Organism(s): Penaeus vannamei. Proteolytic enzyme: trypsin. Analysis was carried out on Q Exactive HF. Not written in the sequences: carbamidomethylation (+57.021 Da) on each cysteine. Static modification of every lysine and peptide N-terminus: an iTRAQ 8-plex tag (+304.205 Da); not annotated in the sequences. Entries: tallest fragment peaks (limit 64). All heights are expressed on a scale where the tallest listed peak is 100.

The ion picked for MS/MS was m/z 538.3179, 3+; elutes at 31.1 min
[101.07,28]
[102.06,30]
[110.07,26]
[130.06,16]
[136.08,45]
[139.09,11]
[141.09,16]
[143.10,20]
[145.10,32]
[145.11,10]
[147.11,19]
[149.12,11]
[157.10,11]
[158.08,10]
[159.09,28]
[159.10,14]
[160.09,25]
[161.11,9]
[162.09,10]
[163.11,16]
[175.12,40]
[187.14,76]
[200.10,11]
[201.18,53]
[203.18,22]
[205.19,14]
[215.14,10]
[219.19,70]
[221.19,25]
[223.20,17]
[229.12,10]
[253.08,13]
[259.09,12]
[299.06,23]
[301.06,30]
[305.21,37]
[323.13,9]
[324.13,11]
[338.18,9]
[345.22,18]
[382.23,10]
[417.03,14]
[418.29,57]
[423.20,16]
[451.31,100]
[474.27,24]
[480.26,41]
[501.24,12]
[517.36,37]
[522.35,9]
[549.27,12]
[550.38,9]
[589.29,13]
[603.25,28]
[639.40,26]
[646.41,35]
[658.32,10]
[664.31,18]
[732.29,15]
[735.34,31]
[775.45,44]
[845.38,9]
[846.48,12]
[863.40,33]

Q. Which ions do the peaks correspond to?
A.
451.31,y1 +K
639.40,y3 +TS
418.29,b1 +L
517.36,b2 +V
646.41,b3 +E
775.45,b4 +E
846.48,b5 +A
101.07,imm(Q)
102.06,imm(E)

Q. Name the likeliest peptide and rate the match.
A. LVEEAQTSK, confident

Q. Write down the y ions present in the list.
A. y1 and y3.